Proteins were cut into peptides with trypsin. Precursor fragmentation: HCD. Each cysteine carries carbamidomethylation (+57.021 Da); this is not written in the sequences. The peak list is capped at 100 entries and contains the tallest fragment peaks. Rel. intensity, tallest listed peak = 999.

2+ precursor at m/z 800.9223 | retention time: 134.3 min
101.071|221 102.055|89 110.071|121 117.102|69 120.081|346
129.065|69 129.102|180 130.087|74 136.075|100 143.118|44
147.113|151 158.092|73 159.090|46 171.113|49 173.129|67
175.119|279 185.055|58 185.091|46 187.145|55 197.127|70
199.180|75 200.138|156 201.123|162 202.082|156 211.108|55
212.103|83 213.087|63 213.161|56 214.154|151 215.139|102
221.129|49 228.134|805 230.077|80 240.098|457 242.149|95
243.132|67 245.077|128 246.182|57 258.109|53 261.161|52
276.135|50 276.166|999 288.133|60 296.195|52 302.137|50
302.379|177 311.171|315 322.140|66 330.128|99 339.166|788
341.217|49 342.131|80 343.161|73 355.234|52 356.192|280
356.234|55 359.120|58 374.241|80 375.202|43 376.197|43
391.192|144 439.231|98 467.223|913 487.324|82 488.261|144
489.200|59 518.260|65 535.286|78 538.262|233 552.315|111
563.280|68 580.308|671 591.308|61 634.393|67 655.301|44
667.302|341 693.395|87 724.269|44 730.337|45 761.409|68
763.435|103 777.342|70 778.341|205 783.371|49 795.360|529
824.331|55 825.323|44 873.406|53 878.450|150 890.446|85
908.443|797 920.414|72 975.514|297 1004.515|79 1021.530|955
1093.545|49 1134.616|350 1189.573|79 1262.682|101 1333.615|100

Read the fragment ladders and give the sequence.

The precursor appears at m/z 800.9223 with charge 2+; its neutral mass is 1599.830 Da.

y ladder as read from the C-terminus, with water plus a proton (19.018) as the base:
y1 175.119: +156.101 = R
y2 276.166: +101.047 = T
y3 391.192: +115.026 = D
y4 538.262: +147.070 = F
y5 667.302: +129.040 = E
y6 795.360: +128.058 = Q
y7 908.443: +113.083 = L/I
y8 1021.530: +113.087 = L/I
y9 1134.616: +113.086 = L/I
y10 1262.682: +128.066 = Q
Last y ion to whole peptide (MH+): 338.16 = a stretch of undetermined residues

b series read N-terminus first; origin at a proton (1.007):
b? 240.098: +239.091 = a stretch of undetermined residues
b? 339.166: +99.068 = V
b? 467.223: +128.057 = Q
b? 580.308: +113.085 = L/I
b? 693.395: +113.087 = L/I

Result: [gap 239.091]VQLLLQEFDTR, incomplete where a mass is shown. Mass does not tell L from I, so L stands for either.

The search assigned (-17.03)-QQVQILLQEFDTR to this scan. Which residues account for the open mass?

239.091 Da is (-17.03)-QQ, whose residues add up to 239.091.
Whole peptide: calculated 1599.826 Da, measured 1599.830.

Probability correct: 0.99
Marked peaks:
175.119 → y1+
276.166 → y2+
391.192 → y3+
538.262 → y4+
667.302 → y5+
795.360 → y6+
908.443 → y7+
1021.530 → y8+
1134.616 → y9+
1262.682 → y10+
240.098 → b2+
339.166 → b3+
467.223 → b4+
580.308 → b5+
693.395 → b6+
158.092 → y1-NH3+
777.342 → y6-H2O+
778.341 → y6-NH3+
890.446 → y7-H2O+
1004.515 → y8-NH3+
322.140 → b3-NH3+
563.280 → b5-NH3+
212.103 → a2+
311.171 → a3+
439.231 → a4+
552.315 → a5+
200.138 → int QV-CO
214.154 → int QI-CO
228.134 → int QV
242.149 → int QI
258.109 → int QE
341.217 → int VQI
355.234 → int QIL
356.192 → int QVQ
518.260 → int LQEF
101.071 → immonium Q
102.055 → immonium E
120.081 → immonium F